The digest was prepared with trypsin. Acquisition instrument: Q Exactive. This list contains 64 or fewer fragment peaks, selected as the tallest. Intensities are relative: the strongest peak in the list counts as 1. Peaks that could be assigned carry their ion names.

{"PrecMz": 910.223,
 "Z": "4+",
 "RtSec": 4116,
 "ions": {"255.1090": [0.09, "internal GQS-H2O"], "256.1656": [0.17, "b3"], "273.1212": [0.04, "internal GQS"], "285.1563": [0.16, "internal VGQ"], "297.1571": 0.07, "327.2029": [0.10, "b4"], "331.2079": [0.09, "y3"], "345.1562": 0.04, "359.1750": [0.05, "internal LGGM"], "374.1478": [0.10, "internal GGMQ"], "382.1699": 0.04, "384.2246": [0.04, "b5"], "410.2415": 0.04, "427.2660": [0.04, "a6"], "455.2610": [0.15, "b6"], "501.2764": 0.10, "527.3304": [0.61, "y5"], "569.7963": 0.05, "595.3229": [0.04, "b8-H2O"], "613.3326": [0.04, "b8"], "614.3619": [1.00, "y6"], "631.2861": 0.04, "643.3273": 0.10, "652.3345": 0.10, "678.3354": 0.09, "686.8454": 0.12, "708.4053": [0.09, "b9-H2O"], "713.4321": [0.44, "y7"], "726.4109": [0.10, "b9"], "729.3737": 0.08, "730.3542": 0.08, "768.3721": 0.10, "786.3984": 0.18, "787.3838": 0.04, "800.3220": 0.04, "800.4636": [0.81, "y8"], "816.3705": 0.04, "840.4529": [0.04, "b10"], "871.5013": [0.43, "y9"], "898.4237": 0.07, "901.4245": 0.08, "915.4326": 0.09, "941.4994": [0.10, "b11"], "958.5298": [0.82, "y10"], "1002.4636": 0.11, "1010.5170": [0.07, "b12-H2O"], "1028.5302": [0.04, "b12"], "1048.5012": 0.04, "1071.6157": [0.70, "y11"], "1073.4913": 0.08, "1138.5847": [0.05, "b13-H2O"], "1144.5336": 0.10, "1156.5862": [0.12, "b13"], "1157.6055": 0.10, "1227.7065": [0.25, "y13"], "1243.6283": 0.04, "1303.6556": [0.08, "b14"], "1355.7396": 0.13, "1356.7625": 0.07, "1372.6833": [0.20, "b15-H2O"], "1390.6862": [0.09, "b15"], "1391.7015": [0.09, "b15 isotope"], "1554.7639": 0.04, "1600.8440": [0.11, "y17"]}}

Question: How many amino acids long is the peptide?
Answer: Peptide length = 38 residues.

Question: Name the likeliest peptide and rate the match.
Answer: LAAAGAGTLNTSQFSYVGQSLGGMQGVLSASVSPVVGR
Confidence: confident, 99%

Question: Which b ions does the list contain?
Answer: b3, b4, b5, b6, b8, b9, b10, b11, b12, b13, b14 and b15.

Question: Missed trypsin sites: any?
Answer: It has none.

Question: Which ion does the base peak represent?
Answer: m/z 614.3619 is identified as y6, representing the last 6 residues (SPVVGR), charge 1+.

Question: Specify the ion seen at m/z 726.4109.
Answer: The signal at m/z 726.4109 is annotated b9: the first 9 residues (LAAAGAGTL), charge 1+.